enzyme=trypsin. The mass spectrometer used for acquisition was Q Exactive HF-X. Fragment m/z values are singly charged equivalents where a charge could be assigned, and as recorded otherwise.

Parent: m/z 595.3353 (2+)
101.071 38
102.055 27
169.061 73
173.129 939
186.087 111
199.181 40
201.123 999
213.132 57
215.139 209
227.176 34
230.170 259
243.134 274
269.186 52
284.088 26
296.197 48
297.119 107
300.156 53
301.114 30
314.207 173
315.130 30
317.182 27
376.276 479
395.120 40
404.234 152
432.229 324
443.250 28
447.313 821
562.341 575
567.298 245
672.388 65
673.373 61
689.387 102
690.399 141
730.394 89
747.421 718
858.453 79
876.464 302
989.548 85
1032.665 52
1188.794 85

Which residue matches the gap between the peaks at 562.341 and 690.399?
The spacing comes out at 128.058. That corresponds to glutamine (Q), residue mass 128.059.

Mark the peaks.
y1 = 376.276, y2 = 447.313, y3 = 562.341, y4 = 690.399, y5 = 747.421, y6 = 876.464, y7 = 989.548, b2 = 201.123, b3 = 314.207, b4 = 443.250, y4-H2O = 672.388, y4-NH3 = 673.373, y5-NH3 = 730.394, y6-H2O = 858.453, b3-H2O = 296.197, a2 = 173.129, int GQ = 186.087, int LL-CO = 199.181, int LE-CO = 215.139, int LL = 227.176, int LE = 243.134, int EGQ-H2O = 297.119, int LEG = 300.156, int GQD = 301.114, int EGQ = 315.130, imm Q = 101.071, imm E = 102.055, cleaved tag = 230.170

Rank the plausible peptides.
SLLEGQDAK[+229.1629] 0.99